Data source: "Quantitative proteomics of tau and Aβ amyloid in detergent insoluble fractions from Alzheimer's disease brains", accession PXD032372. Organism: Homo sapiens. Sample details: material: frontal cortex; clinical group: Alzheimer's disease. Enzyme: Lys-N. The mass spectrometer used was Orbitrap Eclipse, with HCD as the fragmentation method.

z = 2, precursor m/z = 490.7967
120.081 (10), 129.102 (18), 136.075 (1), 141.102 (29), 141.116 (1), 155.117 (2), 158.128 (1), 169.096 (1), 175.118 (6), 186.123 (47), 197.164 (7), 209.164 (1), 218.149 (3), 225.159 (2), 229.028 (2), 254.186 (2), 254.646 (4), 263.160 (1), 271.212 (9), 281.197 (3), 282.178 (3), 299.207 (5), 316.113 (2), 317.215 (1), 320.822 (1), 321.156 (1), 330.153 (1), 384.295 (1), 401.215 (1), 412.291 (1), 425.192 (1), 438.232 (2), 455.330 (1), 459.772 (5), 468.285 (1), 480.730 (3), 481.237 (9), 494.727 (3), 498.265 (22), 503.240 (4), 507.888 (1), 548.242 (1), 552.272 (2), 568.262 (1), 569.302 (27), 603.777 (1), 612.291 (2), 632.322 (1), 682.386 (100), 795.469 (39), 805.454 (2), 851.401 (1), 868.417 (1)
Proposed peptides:
1. K[+57.0215]IIAPPER [tentative, 50%]
2. [+57.0215]-KIIAPPER [tentative, 40%]
Same sequence; the site is what is uncertain.
Observed mass: 979.579 Da
Ion assignments for the first candidate:
- 175.118: y1+ +R
- 401.215: y3+ +PE
- 498.265: y4+ +P
- 569.302: y5+ +A
- 682.386: y6+ +I
- 795.469: y7+ +I
- 299.207: b2+ +K[+57.0215]I
- 412.291: b3+ +I
- 481.237: y4-NH3+
- 552.272: y5-NH3+
- 281.197: b2-H2O+
- 282.178: b2-NH3+
- 158.128: a1+
- 271.212: a2+
- 384.295: a3+
- 141.102: int. AP-CO
- 169.096: int. AP